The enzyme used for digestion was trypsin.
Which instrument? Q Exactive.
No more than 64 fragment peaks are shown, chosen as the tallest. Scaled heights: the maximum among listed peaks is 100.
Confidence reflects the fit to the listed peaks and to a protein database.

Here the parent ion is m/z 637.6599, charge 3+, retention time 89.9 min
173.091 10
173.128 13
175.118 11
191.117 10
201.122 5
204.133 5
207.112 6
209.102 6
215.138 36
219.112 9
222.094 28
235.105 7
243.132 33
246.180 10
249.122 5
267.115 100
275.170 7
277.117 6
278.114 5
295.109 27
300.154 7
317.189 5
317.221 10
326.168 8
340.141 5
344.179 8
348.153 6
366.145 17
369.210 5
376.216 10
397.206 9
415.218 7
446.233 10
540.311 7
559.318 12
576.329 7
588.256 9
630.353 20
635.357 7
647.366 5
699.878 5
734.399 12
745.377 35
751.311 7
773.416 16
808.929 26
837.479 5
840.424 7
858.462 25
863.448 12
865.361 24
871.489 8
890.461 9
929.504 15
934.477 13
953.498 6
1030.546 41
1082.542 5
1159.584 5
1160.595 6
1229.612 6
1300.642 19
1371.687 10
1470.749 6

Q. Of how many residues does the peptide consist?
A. Its length is 17 residues.

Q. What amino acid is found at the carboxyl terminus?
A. K (lysine).

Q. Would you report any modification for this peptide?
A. Negative.

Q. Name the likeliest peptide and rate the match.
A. MYAFEIERPGTIADAVK
Conf.: almost certain, 99%

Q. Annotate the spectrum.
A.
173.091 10 none
173.128 13 none
175.118 11 none
191.117 10 none
201.122 5 none
204.133 5 none
207.112 6 none
209.102 6 none
215.138 36 none
219.112 9 none
222.094 28 none
235.105 7 none
243.132 33 none
246.180 10 y2
249.122 5 none
267.115 100 a2
275.170 7 none
277.117 6 none
278.114 5 none
295.109 27 b2
300.154 7 int. IAD
317.189 5 none
317.221 10 none
326.168 8 none
340.141 5 none
344.179 8 none
348.153 6 int. AFE
366.145 17 b3
369.210 5 int. PGTI
376.216 10 none
397.206 9 none
415.218 7 y4-NH3
446.233 10 none
540.311 7 none
559.318 12 none
576.329 7 none
588.256 9 none
630.353 20 none
635.357 7 y12^2
647.366 5 none
699.878 5 y13^2
734.399 12 none
745.377 35 none
751.311 7 none
773.416 16 y14^2
808.929 26 y15^2
837.479 5 none
840.424 7 none
858.462 25 none
863.448 12 none
865.361 24 none
871.489 8 y9
890.461 9 y16^2
929.504 15 none
934.477 13 none
953.498 6 none
1030.546 41 none
1082.542 5 none
1159.584 5 none
1160.595 6 none
1229.612 6 none
1300.642 19 none
1371.687 10 none
1470.749 6 none

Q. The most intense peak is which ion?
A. The signal at m/z 267.115 is annotated a2: the first 2 residues (MY), charge 1+, minus CO.